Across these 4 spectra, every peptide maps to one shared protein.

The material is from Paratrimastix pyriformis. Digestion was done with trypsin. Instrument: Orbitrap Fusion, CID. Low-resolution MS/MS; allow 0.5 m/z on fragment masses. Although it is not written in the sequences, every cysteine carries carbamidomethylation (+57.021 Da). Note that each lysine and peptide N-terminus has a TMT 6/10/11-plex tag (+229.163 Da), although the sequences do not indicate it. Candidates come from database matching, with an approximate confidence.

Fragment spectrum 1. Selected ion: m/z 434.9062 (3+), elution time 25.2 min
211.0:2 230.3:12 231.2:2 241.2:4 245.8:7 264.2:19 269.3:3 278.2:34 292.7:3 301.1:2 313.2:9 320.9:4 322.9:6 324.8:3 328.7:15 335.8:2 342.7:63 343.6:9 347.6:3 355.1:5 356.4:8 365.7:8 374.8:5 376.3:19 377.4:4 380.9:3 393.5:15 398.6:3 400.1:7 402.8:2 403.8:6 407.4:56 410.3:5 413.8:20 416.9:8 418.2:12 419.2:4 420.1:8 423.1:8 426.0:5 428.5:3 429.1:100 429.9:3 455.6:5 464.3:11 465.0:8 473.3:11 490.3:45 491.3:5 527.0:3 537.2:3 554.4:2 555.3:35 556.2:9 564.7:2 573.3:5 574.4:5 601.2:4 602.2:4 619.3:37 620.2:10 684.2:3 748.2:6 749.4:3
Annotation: precursor-H2O+++ (429.1), b4++ (342.7), b5++ (407.4), y2 (490.3), y3 (619.3), b3 (555.3), b3++ (278.2), y1 (376.3), b2 (418.2), y2-NH3 (473.3), b6++ (464.3), y3 iso1 (620.2), b3 iso1 (556.2), y2 iso1 (491.3), y1 iso1 (377.4), b2 iso1 (419.2), b4 (684.2)
Top candidate: TSHEENK [secure]

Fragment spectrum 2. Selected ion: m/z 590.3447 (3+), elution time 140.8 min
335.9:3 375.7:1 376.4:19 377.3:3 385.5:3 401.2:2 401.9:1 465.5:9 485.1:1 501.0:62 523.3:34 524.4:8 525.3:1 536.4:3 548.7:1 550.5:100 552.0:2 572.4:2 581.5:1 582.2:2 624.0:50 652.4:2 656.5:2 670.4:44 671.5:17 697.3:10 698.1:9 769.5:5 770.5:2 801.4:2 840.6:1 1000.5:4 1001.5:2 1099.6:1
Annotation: y7++ or b8++ (550.5), b7++ (501.0), b9++ (624.0), y3 or b4 (670.4), y2 (523.3), y1 (376.4), b10++ (697.3), b6++ (465.5), y2 iso1 (524.4), y4 (769.5), b7 (1000.5), y1 iso1 (377.3), y4++ (385.5), b7 iso1 (1001.5), b5++ (401.2), y4 iso1 (770.5), b5 (801.4), y5 (840.6)
Top candidate: INNVMQAVFFK [secure]

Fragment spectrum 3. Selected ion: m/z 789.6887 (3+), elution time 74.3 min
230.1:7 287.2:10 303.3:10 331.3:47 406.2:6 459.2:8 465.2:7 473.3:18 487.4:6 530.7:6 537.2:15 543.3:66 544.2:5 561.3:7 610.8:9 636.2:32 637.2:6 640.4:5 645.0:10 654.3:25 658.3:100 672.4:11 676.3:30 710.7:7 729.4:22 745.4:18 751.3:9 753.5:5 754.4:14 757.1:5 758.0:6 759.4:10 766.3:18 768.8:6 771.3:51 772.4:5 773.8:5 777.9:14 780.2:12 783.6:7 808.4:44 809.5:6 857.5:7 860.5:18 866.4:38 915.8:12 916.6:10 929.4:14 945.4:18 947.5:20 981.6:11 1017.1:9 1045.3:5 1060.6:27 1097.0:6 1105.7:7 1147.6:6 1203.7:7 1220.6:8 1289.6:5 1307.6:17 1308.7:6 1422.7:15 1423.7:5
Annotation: b13-H2O++ (771.3), b1 (331.3), y7 (808.4), b15++ (866.4), y5 (636.2), b9 or y9 (1060.6), y11++ or b11++ (654.3), b6 (729.4), b8 (947.5), b7 (860.5), y8 (945.4), y13-H2O++ (745.4), y8++ (473.3), b11 or y11 (1307.6), y4 (537.2), b12 (1422.7), y13++ (754.4), b13++ (780.2), b16++ (915.8), b5 (672.4), b17++ (981.6), a1 (303.3), y6 (751.3), y10++ (610.8), b18++ (1017.1), y10 (1220.6), y12++ (710.7), b15-H2O++ (857.5), b10 (1147.6), y7 iso1 (809.5), y5 iso1 (637.2), b3 (487.4), b19++ (1097.0), y3 (406.2), b12 iso1 (1423.7)
Top candidate: TVGGQGMSISCDHGDVMACR [secure]

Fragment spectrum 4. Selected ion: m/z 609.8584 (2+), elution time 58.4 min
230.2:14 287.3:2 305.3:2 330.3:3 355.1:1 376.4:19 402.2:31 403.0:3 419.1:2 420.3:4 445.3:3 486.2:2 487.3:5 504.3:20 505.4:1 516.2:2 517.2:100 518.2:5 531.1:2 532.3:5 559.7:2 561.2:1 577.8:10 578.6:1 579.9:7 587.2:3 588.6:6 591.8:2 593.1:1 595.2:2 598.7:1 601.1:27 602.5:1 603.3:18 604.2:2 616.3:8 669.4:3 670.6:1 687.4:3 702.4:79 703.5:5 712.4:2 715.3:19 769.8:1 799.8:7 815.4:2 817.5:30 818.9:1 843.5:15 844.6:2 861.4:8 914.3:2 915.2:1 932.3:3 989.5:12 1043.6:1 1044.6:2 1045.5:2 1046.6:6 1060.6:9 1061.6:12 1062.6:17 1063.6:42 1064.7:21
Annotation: b3 (517.2), y4 (702.4), b2 (402.2), y5 (817.5), precursor-H2O++ (601.1), y2 (504.3), y1 (376.4), b5 (715.3), y3 (603.3), b6 (843.5), b4 (616.3), b3 iso1 (518.2), y4 iso1 (703.5), y2-NH3 (487.3), a5 (687.4), b2 iso1 (403.0), b1 (287.3), y2-H2O (486.2), b6 iso1 (844.6), y3 iso1 (604.2), y2 iso1 (505.4)
Top candidate: GDDVVQK [secure]

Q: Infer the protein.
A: Pyruvate:ferredoxin oxidoreductase (PAPYR_12211, A0ABQ8U3W5).